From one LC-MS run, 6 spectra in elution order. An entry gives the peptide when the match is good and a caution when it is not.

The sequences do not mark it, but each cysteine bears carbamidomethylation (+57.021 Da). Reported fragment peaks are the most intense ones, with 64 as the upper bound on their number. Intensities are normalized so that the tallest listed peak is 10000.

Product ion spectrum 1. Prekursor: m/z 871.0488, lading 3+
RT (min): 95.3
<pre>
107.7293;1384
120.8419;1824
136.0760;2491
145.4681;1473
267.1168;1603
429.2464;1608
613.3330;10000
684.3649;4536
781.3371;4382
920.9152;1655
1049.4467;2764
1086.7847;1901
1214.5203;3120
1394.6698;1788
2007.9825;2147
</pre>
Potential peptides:
1. MYQGGAGGAAGGAPSYGGDDDAAPSGAGPK selected as M+1 (prob. 60%)
2. none of these (prob. 40%)
Peak annotations: [(429.2464, "y5"), (613.3330, "y7 +PS"), (684.3649, "y8 +A"), (1214.5203, "y14"), (781.3371, "y17 2+ +PSY"), (1049.4467, "b13"), (267.1168, "a2"), (136.0760, "immonium Y")]

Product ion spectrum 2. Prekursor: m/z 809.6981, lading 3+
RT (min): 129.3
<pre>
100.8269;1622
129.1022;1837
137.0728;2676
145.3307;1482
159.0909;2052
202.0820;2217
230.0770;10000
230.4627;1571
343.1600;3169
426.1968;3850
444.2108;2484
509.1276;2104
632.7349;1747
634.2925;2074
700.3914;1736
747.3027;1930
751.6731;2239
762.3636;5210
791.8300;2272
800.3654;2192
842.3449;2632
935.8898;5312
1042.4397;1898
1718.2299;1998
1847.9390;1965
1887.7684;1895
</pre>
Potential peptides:
1. DNLTLWTSDM(+15.99)QDEVGADDKEK selected as M+1 (prob. 90%)
PTMs: oxidation on M10
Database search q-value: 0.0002
Peak annotations: [(634.2925, "y5"), (762.3636, "y7 +GA"), (791.8300, "y14 2+"), (842.3449, "y15 2+ +T"), (1042.4397, "y18 2+ +TLW"), (230.0770, "b2 +DN"), (343.1600, "b3 +L"), (444.2108, "b4 +T"), (129.1022, "y1-H2O"), (426.1968, "b4-H2O"), (202.0820, "a2"), (159.0909, "immonium W")]

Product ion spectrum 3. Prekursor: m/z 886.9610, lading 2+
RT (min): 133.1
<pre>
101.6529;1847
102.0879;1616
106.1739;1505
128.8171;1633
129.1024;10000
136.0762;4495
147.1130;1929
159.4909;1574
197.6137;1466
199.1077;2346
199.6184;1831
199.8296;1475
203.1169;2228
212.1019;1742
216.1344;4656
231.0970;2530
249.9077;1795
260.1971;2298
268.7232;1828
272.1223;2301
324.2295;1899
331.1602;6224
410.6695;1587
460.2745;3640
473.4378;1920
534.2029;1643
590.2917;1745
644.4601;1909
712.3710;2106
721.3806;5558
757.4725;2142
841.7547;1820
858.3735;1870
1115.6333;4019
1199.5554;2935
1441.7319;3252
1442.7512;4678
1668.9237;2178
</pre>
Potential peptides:
1. SKDPNDGTEAALLAELK selected as M+1 (prob. 99%)
PTMs: none
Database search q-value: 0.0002
Peak annotations: [(147.1130, "y1 +K"), (260.1971, "y2 +L"), (460.2745, "y4 +AE"), (1115.6333, "y11"), (721.3806, "y14 2+ +PND"), (216.1344, "b2 +SK"), (331.1602, "b3 +D"), (1199.5554, "b12"), (129.1024, "y1-H2O"), (712.3710, "y14-H2O 2+"), (199.1077, "b2-NH3"), (212.1019, "int. PN"), (231.0970, "int. TE"), (272.1223, "int. EAA")]

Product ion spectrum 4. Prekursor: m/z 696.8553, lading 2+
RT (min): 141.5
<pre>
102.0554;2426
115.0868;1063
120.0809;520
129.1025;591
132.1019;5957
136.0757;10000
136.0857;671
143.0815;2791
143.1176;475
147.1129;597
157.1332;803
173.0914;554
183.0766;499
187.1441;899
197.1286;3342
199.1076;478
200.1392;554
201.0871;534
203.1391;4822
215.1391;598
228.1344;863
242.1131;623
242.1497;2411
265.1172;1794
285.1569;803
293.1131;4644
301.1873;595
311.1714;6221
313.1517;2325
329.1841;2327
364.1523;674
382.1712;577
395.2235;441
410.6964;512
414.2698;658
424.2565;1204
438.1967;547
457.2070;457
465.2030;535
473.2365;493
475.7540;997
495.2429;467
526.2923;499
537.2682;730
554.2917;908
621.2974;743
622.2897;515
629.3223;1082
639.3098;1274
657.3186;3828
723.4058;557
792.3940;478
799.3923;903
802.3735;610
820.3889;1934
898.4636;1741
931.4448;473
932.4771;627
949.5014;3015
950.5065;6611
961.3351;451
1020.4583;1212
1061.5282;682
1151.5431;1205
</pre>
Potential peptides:
1. AAVPSGASTGVYEAL (prob. 98%)
PTMs: none
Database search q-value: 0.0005
Specificity: one end was not made by the enzyme
Peak annotations: [(132.1019, "y1 +L"), (203.1391, "y2 +A"), (495.2429, "y4 +YE"), (143.0815, "b2 +AA"), (242.1497, "b3 +V"), (554.2917, "b7"), (799.3923, "b10 +STG"), (898.4636, "b11 +V"), (1061.5282, "b12 +Y"), (115.0868, "a2"), (242.1131, "int. PSG"), (313.1517, "int. PSGA"), (364.1523, "int. YEA"), (102.0554, "immonium E"), (136.0757, "immonium Y")]

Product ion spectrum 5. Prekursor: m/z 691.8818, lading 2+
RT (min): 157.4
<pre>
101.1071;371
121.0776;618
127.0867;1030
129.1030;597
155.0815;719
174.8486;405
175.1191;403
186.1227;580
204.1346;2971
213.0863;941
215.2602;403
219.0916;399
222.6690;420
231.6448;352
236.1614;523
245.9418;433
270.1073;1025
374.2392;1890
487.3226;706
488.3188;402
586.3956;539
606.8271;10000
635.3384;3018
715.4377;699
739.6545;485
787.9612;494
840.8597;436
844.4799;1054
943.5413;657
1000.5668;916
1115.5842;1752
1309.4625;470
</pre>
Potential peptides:
1. LGPN(+0.98)GVEEVLGLGK (prob. 99%)
PTMs: deamidation on N4
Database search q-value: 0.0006
Peak annotations: [(204.1346, "y2 +GK"), (374.2392, "y4 +GL"), (487.3226, "y5 +L"), (586.3956, "y6 +V"), (715.4377, "y7 +E"), (844.4799, "y8 +E"), (943.5413, "y9 +V"), (1000.5668, "y10 +G"), (1115.5842, "y11 +N(+0.98)"), (606.8271, "y12 2+ +P"), (635.3384, "y13 2+ +G"), (129.1030, "y1-H2O"), (186.1227, "y2-H2O"), (127.0867, "int. GP-CO"), (155.0815, "int. GP"), (213.0863, "int. PN(+0.98)"), (270.1073, "int. GPN(+0.98)"), (101.1071, "immonium K")]

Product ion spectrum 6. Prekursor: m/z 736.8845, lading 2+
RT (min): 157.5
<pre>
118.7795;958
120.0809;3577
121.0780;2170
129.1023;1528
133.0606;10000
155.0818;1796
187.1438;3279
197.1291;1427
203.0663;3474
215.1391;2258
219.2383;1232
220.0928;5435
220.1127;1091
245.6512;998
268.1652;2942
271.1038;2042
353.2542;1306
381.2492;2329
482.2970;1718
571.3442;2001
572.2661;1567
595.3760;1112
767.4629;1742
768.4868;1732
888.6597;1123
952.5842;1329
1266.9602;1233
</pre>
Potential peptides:
1. TLPGLIGGSADLASSN (prob. 90%)
PTMs: none
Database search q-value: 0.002
Specificity: one end was not made by the enzyme
Peak annotations: [(133.0606, "y1 +N"), (220.0928, "y2 +S"), (215.1391, "b2 +TL"), (482.2970, "b5 +PGL"), (595.3760, "b6 +I"), (203.0663, "y2-NH3"), (197.1291, "b2-H2O"), (187.1438, "a2"), (155.0818, "int. PG"), (268.1652, "int. LPG"), (381.2492, "int. LPGL")]

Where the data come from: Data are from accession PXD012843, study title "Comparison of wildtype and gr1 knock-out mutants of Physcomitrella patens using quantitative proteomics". The sample material stems from Physcomitrium patens. Sample details: material: protonema; treatment: high light; time: 1 h; mixed genotypes: wild type background (plastid roGFP2 sensor line) and gr1 knockout. The digestion used trypsin. Acquired on Q Exactive with HCD.